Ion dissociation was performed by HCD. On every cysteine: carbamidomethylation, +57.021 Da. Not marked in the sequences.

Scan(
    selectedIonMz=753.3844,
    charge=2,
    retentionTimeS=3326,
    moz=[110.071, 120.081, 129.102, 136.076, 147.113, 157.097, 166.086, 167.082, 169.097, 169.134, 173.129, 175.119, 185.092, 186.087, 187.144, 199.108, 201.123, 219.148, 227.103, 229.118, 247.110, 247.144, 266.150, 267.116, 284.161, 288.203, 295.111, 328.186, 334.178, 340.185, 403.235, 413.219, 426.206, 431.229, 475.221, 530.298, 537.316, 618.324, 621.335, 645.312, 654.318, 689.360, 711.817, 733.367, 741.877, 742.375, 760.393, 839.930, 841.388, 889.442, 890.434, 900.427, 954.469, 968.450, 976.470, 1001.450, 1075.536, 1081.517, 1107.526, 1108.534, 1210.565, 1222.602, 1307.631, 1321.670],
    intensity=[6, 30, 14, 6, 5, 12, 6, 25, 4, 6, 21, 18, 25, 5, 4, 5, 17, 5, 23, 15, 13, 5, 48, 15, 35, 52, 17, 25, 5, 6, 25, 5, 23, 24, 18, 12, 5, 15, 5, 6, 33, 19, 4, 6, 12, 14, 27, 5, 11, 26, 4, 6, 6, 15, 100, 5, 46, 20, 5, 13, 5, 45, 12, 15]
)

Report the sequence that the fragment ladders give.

The neutral mass of the precursor (m/z 753.3844, 2+) is 1504.754 Da.

y series read C-terminus first; origin at water plus a proton (19.018):
y1 175.119: +156.101 = R
y2 288.203: +113.084 = L/I
y3 403.235: +115.032 = D
y5 618.324: +215.089 = a gap that could be N + T, or Q + S
y6 689.360: +71.036 = A
y7 760.393: +71.033 = A
y8 889.442: +129.049 = E
y9 976.470: +87.028 = S
y10 1075.536: +99.066 = V
y11 1222.602: +147.066 = F
y12 1321.670: +99.068 = V
From the end of the y ladder to the whole peptide (MH+): 184.09 = a gap that could be P + S

b ions, from the N-terminus, starting at a proton (1.007):
b2 185.092: +184.085 = a gap that could be P + S
b3 284.161: +99.069 = V
b4 431.229: +147.068 = F
b5 530.298: +99.069 = V

The steps fix [184.085]VFVSEAA[215.089]DLR, where a mass stands for residues that they leave open. L = Leu or Ile.

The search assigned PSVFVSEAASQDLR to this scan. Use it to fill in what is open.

184.085: PS, 184.085 by calculation
215.089: SQ, 215.091 by calculation
Total: 1504.752 Da calculated, 1504.754 Da from the precursor.

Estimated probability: 99%
Fragment matches:
120.081	F immonium
157.097	a2
167.082	b2-H2O
175.119	y1
185.092	b2
201.123	internal DL-CO
219.148	internal VF-CO
229.118	internal DL
247.144	internal VF
266.150	b3-H2O
284.161	b3
288.203	y2
334.178	internal SVF
403.235	y3
413.219	b4-H2O
431.229	b4
530.298	b5
618.324	y5
689.360	y6
742.375	y7-H2O
760.393	y7
889.442	y8
976.470	y9
1075.536	y10
1222.602	y11
1321.670	y12